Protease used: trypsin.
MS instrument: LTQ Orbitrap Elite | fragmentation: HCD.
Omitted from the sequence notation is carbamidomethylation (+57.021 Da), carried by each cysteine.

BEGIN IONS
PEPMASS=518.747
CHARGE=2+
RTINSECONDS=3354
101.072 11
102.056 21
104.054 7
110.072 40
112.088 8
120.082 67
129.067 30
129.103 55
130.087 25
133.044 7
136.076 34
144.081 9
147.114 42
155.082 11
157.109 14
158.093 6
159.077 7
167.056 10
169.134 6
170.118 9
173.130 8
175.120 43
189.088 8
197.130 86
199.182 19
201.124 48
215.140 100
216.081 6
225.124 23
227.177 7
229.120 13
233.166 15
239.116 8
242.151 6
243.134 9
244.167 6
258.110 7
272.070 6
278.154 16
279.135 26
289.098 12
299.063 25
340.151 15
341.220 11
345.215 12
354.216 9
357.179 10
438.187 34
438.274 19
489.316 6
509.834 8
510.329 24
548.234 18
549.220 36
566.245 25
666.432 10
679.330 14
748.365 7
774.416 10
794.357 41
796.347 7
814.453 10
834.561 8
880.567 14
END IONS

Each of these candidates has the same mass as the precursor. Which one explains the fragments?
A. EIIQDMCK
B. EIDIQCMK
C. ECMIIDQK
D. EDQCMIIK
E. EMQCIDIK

B, that is, EIDIQCMK. For the b and y ions, the match counts are 4 for A, 7 for B, 1 for C, 1 for D and 1 for E.

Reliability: 99%
Annotated peaks:
  215.140 a2
  129.103 y1-H2O
  147.114 y1
  794.357 y6
  549.220 y4-NH3
  438.187 y3
  130.087 y1-NH3
  566.245 y4
  225.124 b2-H2O
  102.056 a1
  548.234 y4-H2O
  278.154 y2
  340.151 b3-H2O
  679.330 y5
  101.072 imm(Q)
  357.179 int DIQ
  243.134 b2
  104.054 imm(M)
  133.044 imm(C(cam))